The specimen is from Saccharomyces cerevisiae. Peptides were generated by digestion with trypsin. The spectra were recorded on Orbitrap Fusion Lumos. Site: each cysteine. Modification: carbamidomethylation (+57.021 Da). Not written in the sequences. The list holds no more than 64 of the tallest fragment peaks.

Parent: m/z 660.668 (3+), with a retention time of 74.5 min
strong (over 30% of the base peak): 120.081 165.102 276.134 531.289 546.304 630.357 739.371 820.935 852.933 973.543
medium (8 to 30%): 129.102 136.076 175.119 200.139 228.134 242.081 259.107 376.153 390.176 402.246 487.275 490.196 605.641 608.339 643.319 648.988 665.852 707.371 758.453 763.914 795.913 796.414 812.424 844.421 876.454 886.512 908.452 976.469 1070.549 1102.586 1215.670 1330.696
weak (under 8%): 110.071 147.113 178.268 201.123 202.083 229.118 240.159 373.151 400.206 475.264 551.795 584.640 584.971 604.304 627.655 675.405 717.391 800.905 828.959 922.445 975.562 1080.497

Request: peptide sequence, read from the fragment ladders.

The precursor, m/z 660.668 with charge state 3+, has neutral mass 1978.982 Da.

Stepping through the y ions from the C-terminus, beginning from water plus a proton (19.018):
y1 175.119: +156.101 = R
y3 402.246: +227.127 = a mass that would fit A + R, or L/I + N, or Q + V
y4 531.289: +129.043 = E
y5 630.357: +99.068 = V
y6 758.453: +128.096 = K
y7 886.512: +128.059 = Q
y8 973.543: +87.031 = S
y9 1102.586: +129.043 = E
y10 1215.670: +113.084 = L/I
y11 1330.696: +115.026 = D
Last y ion to whole peptide (MH+): 649.29 = a gap (residues unknown)

b ions in order from the N-terminus, measured from a proton (1.007):
b2 276.134: +275.127 = a mass that would fit F + Q, or K + M(+15.99)
b3 390.176: +114.042 = N

The complement of y 1330.696 lies 260.12 from b 390.176: a mass that would fit L/I + M(+15.99), or P + Y

Putting the steps together: {275.127}N{260.12}DLESQKVE{227.127}R. This is not a full sequence. L = Leu or Ile.

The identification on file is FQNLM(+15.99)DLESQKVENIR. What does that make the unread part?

- FQ: calculated 275.127, observed 275.127
- LM(+15.99): calculated 260.119, observed 260.12
- NI: calculated 227.127, observed 227.127
The peptide's calculated mass is 1978.978 Da.

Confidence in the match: near certain, 99%
Fragment ions:
ion	m/z
imm. F	120.081
y1	175.119
int NL-CO	200.139
int DL-CO	201.123
int NL	228.134
int DL	229.118
b2-NH3	259.107
b2	276.134
b3-NH3	373.151
int LM(+15.99)D	376.153
b3	390.176
y3	402.246
y8²⁺	487.275
int NLM(+15.99)D	490.196
y4	531.289
y9²⁺	551.795
y10²⁺	608.339
y5	630.357
y11²⁺	665.852
y12-CH4SO²⁺	707.371
y12²⁺	739.371
y6	758.453
y13-CH4SO²⁺	763.914
y13²⁺	795.913
y13²⁺ M+1	796.414
y14-CH4SO²⁺	820.935
y14-NH3²⁺	844.421
y14²⁺	852.933
y7	886.512
y15-NH3²⁺	908.452
y8	973.543
y9	1102.586
y10	1215.670
y11	1330.696